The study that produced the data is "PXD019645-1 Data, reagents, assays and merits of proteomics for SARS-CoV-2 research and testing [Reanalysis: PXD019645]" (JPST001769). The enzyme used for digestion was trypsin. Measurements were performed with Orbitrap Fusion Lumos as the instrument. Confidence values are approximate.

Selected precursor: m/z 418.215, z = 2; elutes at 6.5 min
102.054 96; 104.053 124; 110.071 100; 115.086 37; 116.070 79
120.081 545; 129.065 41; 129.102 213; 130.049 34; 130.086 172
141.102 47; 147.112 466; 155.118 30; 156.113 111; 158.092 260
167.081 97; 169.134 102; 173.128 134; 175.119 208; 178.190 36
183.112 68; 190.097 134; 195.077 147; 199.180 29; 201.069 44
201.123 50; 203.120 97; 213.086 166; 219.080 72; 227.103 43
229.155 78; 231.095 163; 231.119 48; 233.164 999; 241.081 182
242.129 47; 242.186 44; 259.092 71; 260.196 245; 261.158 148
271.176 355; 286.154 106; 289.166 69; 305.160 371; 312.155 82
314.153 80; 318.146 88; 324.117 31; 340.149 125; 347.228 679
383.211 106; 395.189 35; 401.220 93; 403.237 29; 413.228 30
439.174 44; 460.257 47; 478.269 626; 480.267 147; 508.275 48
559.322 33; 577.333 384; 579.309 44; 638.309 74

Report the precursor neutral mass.
834.415 Da, obtained as 2 × (m/z − 1.00728).

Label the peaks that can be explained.
147.112 = y1; 260.196 = y2; 347.228 = y3; 478.269 = y4; 577.333 = y5; 259.092 = b2; 129.102 = y1-H2O; 130.086 = y1-NH3; 242.186 = y2-H2O; 460.257 = y4-H2O; 559.322 = y5-H2O; 241.081 = b2-H2O; 340.149 = b3-H2O; 102.054 = a1; 231.095 = a2; 318.146 = internal VMS; 104.053 = imm M

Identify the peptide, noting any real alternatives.
EEVMSLK [99%]

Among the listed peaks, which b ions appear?
b2.

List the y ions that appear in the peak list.
y1, y2, y3, y4 and y5.

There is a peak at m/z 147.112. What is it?
The peak at m/z 147.112 comes from y1, that is, the last residue (K), charge 1+.

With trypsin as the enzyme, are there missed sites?
No.